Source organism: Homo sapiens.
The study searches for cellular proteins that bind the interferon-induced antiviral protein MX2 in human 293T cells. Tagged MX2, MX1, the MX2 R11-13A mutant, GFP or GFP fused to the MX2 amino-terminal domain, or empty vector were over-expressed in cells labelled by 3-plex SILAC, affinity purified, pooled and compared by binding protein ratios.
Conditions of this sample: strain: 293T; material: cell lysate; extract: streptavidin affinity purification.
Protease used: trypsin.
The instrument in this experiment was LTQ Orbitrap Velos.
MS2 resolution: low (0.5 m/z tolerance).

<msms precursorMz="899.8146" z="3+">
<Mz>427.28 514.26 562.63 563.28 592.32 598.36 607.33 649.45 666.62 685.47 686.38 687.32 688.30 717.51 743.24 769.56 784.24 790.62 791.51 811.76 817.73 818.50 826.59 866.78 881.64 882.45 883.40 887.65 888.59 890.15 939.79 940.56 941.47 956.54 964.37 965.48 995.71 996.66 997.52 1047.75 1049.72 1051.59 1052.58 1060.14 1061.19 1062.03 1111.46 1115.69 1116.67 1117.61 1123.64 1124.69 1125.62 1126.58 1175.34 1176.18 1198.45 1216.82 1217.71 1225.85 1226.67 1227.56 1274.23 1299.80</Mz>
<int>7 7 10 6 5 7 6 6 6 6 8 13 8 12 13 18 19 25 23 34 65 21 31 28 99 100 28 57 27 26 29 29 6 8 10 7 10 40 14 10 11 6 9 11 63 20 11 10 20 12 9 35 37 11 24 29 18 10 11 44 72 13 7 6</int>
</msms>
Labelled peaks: 427.28 y4; 956.54 y9; 514.26 y10++; 1124.69 y11; 598.36 y12++; 717.51 y14++; 826.59 y16++; 996.66 y19++; 1061.19 y20++; 784.24 y22+++; 1225.85 y23++; 1299.80 y24++; 811.76 b22+++; 1274.23 b24++; 881.64 y17-H2O++; 817.73 y23+++ or y16-H2O++
Matches:
- VFTTQELVQAFTHAPATLEADR[Label:13C(6)]GGK[Label:2H(4)] (0.99)
Modified residues: a heavy SILAC label on R22 and a SILAC label on K25 | Monoisotopic mass: 2696.4167 Da | Precursor mass error: +1.9 ppm | Explained intensity: 35% | Bond coverage: 14 of 24 | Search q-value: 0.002 | Protein match: Activator of 90 kDa heat shock protein ATPase homolog 1 (AHSA1, O95433) | Location: 225-249 | Neutral mass: 2696.422 Da